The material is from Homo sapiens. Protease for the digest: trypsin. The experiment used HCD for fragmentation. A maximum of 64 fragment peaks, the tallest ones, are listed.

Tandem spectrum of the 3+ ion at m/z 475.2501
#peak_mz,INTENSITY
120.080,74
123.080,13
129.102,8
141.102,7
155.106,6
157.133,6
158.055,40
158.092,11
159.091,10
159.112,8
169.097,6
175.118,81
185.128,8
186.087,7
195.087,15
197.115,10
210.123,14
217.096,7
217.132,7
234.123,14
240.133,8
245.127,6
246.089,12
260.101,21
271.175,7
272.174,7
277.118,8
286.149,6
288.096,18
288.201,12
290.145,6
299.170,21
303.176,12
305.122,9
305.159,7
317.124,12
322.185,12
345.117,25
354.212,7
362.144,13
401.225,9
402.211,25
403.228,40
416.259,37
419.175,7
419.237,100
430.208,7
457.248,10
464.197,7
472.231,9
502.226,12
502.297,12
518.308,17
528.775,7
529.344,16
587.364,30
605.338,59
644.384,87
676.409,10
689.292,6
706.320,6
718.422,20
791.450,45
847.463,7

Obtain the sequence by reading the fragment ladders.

Charge 3+ and m/z 475.2501 put the neutral mass of the precursor at 1422.728 Da.

Here is the y series, read from the C-terminus and starting from water plus a proton (19.018):
y1 175.118: +156.100 = R
y2 322.185: +147.067 = F
y3 419.237: +97.052 = P
y4 518.308: +99.071 = V
y5 605.338: +87.030 = S
y6 718.422: +113.084 = L/I
y7 847.463: +129.041 = E
Remainder from the last y ion to MH+: 576.27 = a stretch that the mass alone does not identify

b ladder from the N-terminus, baseline proton = 1.007:
b2 185.128: +184.121 = a gap (could be A + L/I, in either order)
b3 299.170: +114.042 = N
b4 430.208: +131.038 = M
b6 706.320: +276.112 = a gap (could be E + F, in either order)

Joining the ladders at b 430.208 and y 847.463: 147.07 = F

Partial sequence: (184.121 Da)NMFELSVPFR. I and L are not distinguished.

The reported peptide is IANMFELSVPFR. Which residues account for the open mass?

Gap 184.121 -> IA (184.121)
Its calculated mass is 1422.733 Da, and the precursor gives 1422.728.

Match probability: 99%
Interpreted peaks: 120.080 [imm F], 157.133 [a2], 158.092 [y1-NH3], 175.118 [y1], 185.128 [b2], 186.087 [AN internal], 210.123 [y3++], 217.132 [PF-CO internal], 245.127 [PF internal], 246.089 [NM internal], 271.175 [a3], 277.118 [FE internal], 299.170 [b3], 303.176 [y5++], 305.159 [y2-NH3], 317.124 [ANM internal], 322.185 [y2], 401.225 [y3-H2O], 402.211 [y3-NH3], 419.237 [y3], 430.208 [b4], 464.197 [ANMF internal], 518.308 [y4], 605.338 [y5], 689.292 [b6-NH3], 706.320 [b6], 718.422 [y6], 847.463 [y7]